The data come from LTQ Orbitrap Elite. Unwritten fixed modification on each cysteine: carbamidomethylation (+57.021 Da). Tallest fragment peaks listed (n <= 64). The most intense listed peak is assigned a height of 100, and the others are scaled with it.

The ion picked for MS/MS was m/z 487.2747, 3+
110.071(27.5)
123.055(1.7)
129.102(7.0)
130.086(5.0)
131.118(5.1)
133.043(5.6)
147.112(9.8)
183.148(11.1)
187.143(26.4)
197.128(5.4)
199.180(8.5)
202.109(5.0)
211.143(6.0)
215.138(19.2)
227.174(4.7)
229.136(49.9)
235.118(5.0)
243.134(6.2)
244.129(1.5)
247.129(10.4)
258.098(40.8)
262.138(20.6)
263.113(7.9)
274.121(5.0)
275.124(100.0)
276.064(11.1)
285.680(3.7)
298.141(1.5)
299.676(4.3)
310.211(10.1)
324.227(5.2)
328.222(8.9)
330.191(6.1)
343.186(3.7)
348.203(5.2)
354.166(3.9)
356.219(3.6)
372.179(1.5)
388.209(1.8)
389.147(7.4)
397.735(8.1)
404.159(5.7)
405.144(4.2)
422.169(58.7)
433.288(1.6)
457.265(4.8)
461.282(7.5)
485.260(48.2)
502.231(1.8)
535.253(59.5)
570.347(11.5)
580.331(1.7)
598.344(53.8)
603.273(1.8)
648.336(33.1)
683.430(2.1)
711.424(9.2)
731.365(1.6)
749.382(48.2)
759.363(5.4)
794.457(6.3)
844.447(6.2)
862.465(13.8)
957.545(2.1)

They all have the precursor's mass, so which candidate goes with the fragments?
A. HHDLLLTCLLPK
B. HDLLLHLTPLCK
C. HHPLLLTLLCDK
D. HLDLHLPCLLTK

Option: C; peptide: HHPLLLTLLCDK. Counting the matched b and y ions gives 3 for A, 1 for B, 15 for C and 1 for D.

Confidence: 99%
Peak annotations: 147.112 (y1), 262.138 (y2), 422.169 (y3), 535.253 (y4), 648.336 (y5), 749.382 (y6), 862.465 (y7), 275.124 (b2), 372.179 (b3), 485.260 (b4), 243.134 (b4^2+), 598.344 (b5), 299.676 (b5^2+), 711.424 (b6), 356.219 (b6^2+), 129.102 (y1-H2O), 130.086 (y1-NH3), 244.129 (y2-H2O), 404.159 (y3-H2O), 405.144 (y3-NH3), 957.545 (y8-H2O), 354.166 (b3-H2O), 580.331 (b5-H2O), 794.457 (b7-H2O), 397.735 (b7-H2O^2+), 247.129 (a2), 457.265 (a4), 570.347 (a5), 683.430 (a6), 183.148 (int. PL-CO), 187.143 (int. LT-CO), 197.128 (int. LT-H2O), 199.180 (int. LL-CO), 211.143 (int. PL), 215.138 (int. LT), 227.174 (int. LL), 235.118 (int. HP), 274.121 (int. LC), 276.064 (int. CD), 310.211 (int. LLT-H2O), 324.227 (int. PLL), 328.222 (int. LLT), 348.203 (int. HPL), 389.147 (int. LCD), 461.282 (int. HPLL), 502.231 (int. LLCD), 110.071 (imm H), 133.043 (imm C(cam))